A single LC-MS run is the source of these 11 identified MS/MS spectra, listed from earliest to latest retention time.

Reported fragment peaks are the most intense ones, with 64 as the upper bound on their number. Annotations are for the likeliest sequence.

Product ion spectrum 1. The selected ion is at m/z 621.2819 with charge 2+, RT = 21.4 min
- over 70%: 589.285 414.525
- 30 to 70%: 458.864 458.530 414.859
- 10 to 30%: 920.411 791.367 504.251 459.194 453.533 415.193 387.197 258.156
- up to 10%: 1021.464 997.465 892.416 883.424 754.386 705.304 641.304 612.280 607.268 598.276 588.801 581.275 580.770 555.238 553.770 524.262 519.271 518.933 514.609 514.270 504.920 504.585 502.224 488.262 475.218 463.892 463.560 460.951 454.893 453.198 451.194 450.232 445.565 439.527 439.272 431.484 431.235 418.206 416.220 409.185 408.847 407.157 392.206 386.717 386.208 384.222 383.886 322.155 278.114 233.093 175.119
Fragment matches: y1 175.119 | y2-64 258.156 | b2 278.114 | y2 322.155 | y6-64^2 386.208 | y3-64 387.197 | b3 407.157 | y6^2 418.206 | y3 451.194 | b4-18 502.224 | precursor-64^2 589.285 | precursor-18^2 612.280 | y5-17 705.304 | b6 791.367 | a7 892.416 | b7 920.411
Best hit: YNEIRDEM(ox)R
Probability correct: 90%
Calculated mass: 1240.5506 Da | Precursor error: -1.1 ppm | Stretches of unproven order: Y1-N2, I4-D6

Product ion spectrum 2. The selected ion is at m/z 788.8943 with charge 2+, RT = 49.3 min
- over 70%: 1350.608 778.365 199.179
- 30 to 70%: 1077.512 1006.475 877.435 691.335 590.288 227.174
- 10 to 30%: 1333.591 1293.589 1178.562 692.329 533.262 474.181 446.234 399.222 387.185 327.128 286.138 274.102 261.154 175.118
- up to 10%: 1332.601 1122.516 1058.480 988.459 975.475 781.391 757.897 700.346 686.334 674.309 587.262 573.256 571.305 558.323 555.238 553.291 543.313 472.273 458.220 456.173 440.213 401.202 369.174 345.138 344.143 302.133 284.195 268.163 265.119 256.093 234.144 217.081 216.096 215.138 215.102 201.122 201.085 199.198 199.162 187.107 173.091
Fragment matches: internal TA 173.091 | internal VS 187.107 | a2 199.179 | internal AE 201.085 | internal DT 217.081 | b2 227.174 | internal GDT-18 256.093 | y2 261.154 | internal GDT 274.102 | b3 284.195 | internal LGD 286.138 | internal TAE 302.133 | internal GDTA 345.138 | internal LGDT 387.185 | b4 399.222 | internal TAEV 401.202 | y4 446.234 | y5 533.262 | a6 543.313 | b6-18 553.291 | b6 571.305 | y6-17 573.256 | y6 590.288 | y7-17 674.309 | y7 691.335 | b7 700.346 | y8 778.365 | y9 877.435 | y10-18 988.459 | y10 1006.475 | y11 1077.512 | y12 1178.562 | y13 1293.589 | y14-18 1332.601 | y14-17 1333.591 | y14 1350.608
Best hit: LLGDTAEVSTGSGQNK
Probability correct: 99%
Calculated mass: 1575.7740 Da | Precursor error: +0.0 ppm | Stretches of unproven order: G13-Q14, N15-K16

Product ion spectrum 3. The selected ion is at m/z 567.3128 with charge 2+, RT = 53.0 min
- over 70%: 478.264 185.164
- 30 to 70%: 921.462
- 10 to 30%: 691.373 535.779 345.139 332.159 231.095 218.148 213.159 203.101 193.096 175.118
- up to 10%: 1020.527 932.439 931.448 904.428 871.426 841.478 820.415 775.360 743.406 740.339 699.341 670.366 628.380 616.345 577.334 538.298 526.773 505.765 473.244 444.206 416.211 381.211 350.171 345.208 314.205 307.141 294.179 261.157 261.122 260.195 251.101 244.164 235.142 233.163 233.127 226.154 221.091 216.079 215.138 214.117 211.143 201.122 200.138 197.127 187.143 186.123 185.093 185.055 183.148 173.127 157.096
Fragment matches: a2 185.164 | internal NV-28 186.123 | internal VP 197.127 | y2-18 200.138 | y2-17 201.122 | internal TE-28 203.101 | b2 213.159 | internal NV 214.117 | y2 218.148 | internal TE 231.095 | internal PY-28 233.127 | internal PY 261.122 | b3 314.205 | internal PYA 332.159 | internal TEN 345.139 | y3 381.211 | internal VTEN 444.206 | y4 478.264 | y5 577.334 | y6 691.373 | y7 820.415 | y8-17 904.428 | y8 921.462 | y9 1020.527
Best hit: IVTENVPYAK
Probability correct: 99%
Calculated mass: 1132.6128 Da | Precursor error: -1.6 ppm | Stretches of unproven order: A9-K10

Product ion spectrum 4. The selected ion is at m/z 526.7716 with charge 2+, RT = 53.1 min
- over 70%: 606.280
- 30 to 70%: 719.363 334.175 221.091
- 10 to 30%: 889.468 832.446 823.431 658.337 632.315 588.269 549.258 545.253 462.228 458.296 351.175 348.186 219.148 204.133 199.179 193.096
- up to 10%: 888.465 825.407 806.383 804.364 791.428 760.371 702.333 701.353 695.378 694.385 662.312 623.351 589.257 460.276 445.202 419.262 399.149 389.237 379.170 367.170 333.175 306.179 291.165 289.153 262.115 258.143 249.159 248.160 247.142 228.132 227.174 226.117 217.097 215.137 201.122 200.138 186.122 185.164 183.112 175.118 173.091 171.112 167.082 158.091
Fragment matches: internal GL 171.112 | y2-18 186.122 | a2 193.096 | internal LI-28 199.179 | y2 204.133 | b2 221.091 | internal LI 227.174 | internal IGS 258.143 | y3 291.165 | a3 306.179 | b3 334.175 | y4 348.186 | y5-17 445.202 | y5 462.228 | y6 549.258 | y7-18 588.269 | y7-17 589.257 | y7 606.280 | y8-18 701.353 | y8-17 702.333 | y8 719.363 | y9 832.446 | y10 889.468
Best hit: YGLIGSNGSGK
Probability correct: 99%
Calculated mass: 1051.5298 Da | Precursor error: -1.1 ppm | Stretches of unproven order: G10-K11

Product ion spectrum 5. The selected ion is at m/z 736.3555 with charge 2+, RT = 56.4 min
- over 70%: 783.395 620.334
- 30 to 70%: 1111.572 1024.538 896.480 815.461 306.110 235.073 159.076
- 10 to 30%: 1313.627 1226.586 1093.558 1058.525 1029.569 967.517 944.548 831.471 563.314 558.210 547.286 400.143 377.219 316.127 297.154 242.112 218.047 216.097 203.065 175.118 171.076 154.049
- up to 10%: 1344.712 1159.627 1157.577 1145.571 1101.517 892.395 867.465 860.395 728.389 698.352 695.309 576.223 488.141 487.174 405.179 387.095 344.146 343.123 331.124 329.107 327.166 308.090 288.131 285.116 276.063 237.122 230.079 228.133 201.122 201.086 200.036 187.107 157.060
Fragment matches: b2 159.076 | y1 175.118 | internal SV 187.107 | internal VT 201.122 | internal SD 203.065 | internal SGA 216.097 | internal DSGA 331.124 | b4-18 343.123 | b6-18 487.174 | y11-18^2 547.286 | b7-18 558.210 | y5 563.314 | b7 576.223 | y6 620.334 | y7 783.395 | y8 896.480 | y9 967.517 | y10 1024.538 | y11-18 1093.558 | y11 1111.572 | y12 1226.586 | y13 1313.627
Best hit: SASDSGALYGSVTTR
Probability correct: 99%
Calculated mass: 1470.6951 Da | Precursor error: +0.9 ppm | Stretches of unproven order: S1-A2, S11-T14

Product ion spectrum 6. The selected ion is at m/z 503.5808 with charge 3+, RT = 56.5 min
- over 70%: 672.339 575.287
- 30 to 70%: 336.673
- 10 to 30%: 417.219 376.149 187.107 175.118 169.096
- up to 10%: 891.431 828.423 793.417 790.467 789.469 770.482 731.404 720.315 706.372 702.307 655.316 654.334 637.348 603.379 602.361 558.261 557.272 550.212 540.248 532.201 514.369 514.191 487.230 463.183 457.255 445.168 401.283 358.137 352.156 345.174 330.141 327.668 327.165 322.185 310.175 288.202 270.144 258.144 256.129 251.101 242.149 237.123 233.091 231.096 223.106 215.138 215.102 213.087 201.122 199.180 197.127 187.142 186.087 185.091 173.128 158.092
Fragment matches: y1-17 158.092 | internal PA 169.096 | internal SL-28 173.128 | y1 175.118 | internal NA 186.087 | internal VP 197.127 | internal SL 201.122 | b2-18 213.087 | internal YS-28 223.106 | b2 231.096 | internal YS-18 233.091 | internal YS 251.101 | internal PAS 256.129 | internal SLG 258.144 | y7-18^2 327.668 | internal ASGN 330.141 | y7^2 336.673 | internal SSLG 345.174 | b3-18 376.149 | y4 417.219 | b4-18 463.183 | b5-18 550.212 | y6-18 557.272 | y6-17 558.261 | y6 575.287 | y7-18 654.334 | y7-17 655.316 | y7 672.339 | b7-18 720.315 | y9 828.423
Best hit: ETYSSLGVPASGNAR
Probability correct: 90%
Calculated mass: 1507.7267 Da | Precursor error: -4.0 ppm | Stretches of unproven order: E1-T2, Y3-L6, G7-V8, A10-S11, G12-A14

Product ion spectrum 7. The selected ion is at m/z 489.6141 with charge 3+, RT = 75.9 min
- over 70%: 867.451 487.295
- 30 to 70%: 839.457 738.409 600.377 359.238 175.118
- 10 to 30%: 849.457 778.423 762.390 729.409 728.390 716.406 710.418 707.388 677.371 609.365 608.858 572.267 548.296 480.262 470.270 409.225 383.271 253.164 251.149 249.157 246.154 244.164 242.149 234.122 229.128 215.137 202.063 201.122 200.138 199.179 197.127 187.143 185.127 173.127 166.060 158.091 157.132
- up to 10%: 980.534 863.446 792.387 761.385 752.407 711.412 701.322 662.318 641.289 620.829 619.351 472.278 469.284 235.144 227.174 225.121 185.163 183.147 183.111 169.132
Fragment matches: internal LA-28 157.132 | y1-17 158.091 | y1 175.118 | internal LA 185.127 | a2 199.179 | b2 227.174 | y2-17 229.128 | internal IQ 242.149 | y2 246.154 | y3 359.238 | b3 383.271 | y4-18 469.284 | y4-17 470.270 | y4 487.295 | y5 600.377 | b5 609.365 | y10^2 620.829 | y11^2 677.371 | a6 710.418 | y6-18 711.412 | b6 738.409 | a7 839.457 | b7 867.451 | b8 980.534
Best hit: LLRPEEEIQLAR
Probability correct: 99%
Calculated mass: 1465.8253 Da | Precursor error: -3.3 ppm | Stretches of unproven order: P4-E5

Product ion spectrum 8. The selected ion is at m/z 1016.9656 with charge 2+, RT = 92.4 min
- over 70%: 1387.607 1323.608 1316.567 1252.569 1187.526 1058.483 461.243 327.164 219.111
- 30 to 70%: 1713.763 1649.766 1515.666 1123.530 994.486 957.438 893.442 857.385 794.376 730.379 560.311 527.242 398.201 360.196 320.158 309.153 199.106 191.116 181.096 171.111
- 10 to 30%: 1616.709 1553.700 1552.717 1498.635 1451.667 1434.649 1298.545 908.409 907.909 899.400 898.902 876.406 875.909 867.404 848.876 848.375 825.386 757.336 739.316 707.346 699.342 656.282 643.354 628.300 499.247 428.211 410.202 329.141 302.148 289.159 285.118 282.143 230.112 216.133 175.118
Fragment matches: internal TP-28 171.111 | y1 175.118 | internal TP-18 181.096 | a2 191.116 | internal TP 199.106 | b2 219.111 | internal TQ 230.112 | y2 289.159 | b3-18 302.148 | internal PTQ-18 309.153 | b3 320.158 | internal PTQ 327.164 | internal QAE 329.141 | y3 360.196 | internal PTQA 398.201 | internal TPTQ 428.211 | y4 461.243 | internal PTQAE 527.242 | y5 560.311 | b6-18 628.300 | internal PTQAEE 656.282 | b7-18 699.342 | y6 707.346 | y7-64 730.379 | y7 794.376 | y15-64^2 825.386 | y15-18^2 848.375 | y15-17^2 848.876 | y15^2 857.385 | y16-64^2 875.909 | y16-64^2 M+1 876.406 | y8-64 893.442 | y16-18^2 898.902 | y16-17^2 899.400 | y16^2 907.909 | y16^2 M+1 908.409 | y8 957.438 | y9-64 994.486 | y9 1058.483 | y10-64 1123.530 | y10 1187.526 | y11-64 1252.569 | y11 1316.567 | y12-64 1323.608 | y12 1387.607 | y13-64 1451.667 | y13-17 1498.635 | y13 1515.666 | y14-64 1552.717 | y14 1616.709 | y15-64 1649.766 | y15 1713.763
Best hit: AFTPTQAEETYSM(ox)VTANR
Probability correct: 99%
Calculated mass: 2031.9208 Da | Precursor error: -2.0 ppm | Stretches of unproven order: A1-F2

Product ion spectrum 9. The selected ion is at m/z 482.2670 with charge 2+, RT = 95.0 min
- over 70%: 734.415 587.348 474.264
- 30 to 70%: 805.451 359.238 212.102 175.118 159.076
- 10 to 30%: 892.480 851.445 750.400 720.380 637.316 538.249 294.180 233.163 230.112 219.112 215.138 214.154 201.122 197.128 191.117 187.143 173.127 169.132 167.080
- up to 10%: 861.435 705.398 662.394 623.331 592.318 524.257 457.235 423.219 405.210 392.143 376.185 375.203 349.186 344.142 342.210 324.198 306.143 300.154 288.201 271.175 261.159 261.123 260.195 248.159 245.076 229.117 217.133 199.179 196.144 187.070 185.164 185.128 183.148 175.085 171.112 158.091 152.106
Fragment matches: y1-17 158.091 | b2 159.076 | y1 175.118 | internal AI 185.128 | internal DA 187.070 | internal AF-28 191.117 | internal ID-28 201.122 | b3-18 212.102 | internal AF 219.112 | internal ID 229.117 | b3 230.112 | internal FI-28 233.163 | internal FI 261.159 | y2-17 271.175 | y2 288.201 | y5^2 294.180 | internal IDA 300.154 | internal SAF 306.143 | y3-17 342.210 | y3 359.238 | internal FID 376.185 | y4-17 457.235 | y4 474.264 | y5 587.348 | y6 734.415 | y7 805.451 | y8 892.480
Best hit: ASAFIDAIR
Probability correct: 99%
Calculated mass: 962.5185 Da | Precursor error: +1.0 ppm | Stretches of unproven order: none

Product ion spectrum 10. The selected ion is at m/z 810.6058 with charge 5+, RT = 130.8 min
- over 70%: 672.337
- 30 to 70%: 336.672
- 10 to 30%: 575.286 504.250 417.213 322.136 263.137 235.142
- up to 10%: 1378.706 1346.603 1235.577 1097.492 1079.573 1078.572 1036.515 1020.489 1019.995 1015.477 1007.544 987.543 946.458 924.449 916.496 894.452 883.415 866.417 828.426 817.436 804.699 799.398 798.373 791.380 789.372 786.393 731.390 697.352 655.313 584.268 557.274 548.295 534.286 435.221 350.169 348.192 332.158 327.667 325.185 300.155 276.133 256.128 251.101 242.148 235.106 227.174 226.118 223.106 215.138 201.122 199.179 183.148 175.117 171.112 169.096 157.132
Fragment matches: internal PA 169.096 | internal GL 171.112 | y1 175.117 | internal LL-28 199.179 | internal LS 201.122 | internal SY-28 223.106 | internal LL 227.174 | internal YA 235.106 | a2 235.142 | internal SY 251.101 | internal PAS 256.128 | b2 263.137 | internal SYA 322.136 | internal GVPA 325.185 | y7-18^2 327.667 | b3-18 332.158 | y7^2 336.672 | internal YAL 348.192 | b3 350.169 | y4 417.213 | internal SYAL 435.221 | y5 504.250 | y6-18 557.274 | y6 575.286 | b5 584.268 | y7-17 655.313 | y7 672.337 | b6 697.352 | y9 828.426 | b25^3 924.449
Best hit: YVSYALLSGDSSVLEDRC(cam)LNGLKETYSSLGVPASGNAR
Probability correct: 90%
Calculated mass: 4047.9848 Da | Precursor error: +1.9 ppm | Stretches of unproven order: Y1-V2, Y4-A5, L7-T25, Y26-L29, G30-V31, G35-A37

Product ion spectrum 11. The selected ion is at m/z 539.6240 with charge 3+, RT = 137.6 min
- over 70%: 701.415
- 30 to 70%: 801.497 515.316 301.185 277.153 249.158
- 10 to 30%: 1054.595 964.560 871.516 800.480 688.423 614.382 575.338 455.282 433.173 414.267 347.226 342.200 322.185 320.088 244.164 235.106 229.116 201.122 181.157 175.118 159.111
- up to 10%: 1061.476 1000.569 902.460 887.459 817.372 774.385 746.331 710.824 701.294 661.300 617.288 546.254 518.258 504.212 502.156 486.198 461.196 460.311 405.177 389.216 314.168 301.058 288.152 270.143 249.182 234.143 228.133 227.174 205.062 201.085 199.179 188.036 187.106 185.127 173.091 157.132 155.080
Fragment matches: internal GP 155.080 | internal LA-28 157.132 | internal VS-28 159.111 | internal AE-28 173.091 | internal LA 185.127 | internal VS 187.106 | internal IL-28 199.179 | internal AE 201.085 | internal VT 201.122 | b2 205.062 | internal IL 227.174 | internal DI 229.116 | y2 244.164 | y5-18^2 249.158 | internal SVT-18 270.143 | internal SVT 288.152 | y3 301.185 | internal LAE 314.168 | b3 320.088 | internal DIL 342.200 | a4 405.177 | y4 414.267 | b4 433.173 | y5 515.316 | a5 518.258 | b5 546.254 | y6 614.382 | b6 617.288 | y7 701.415 | b7 746.331 | y8 800.480 | b8 817.372 | y9 871.516 | y10 1000.569
Best hit: GM(ox)DILAEAVSVTLGPK
Probability correct: 99%
Calculated mass: 1615.8491 Da | Precursor error: +0.7 ppm | Stretches of unproven order: G1-M2, P15-K16

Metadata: The enzyme used for digestion was trypsin. Measurements were performed with Q Exactive as the instrument.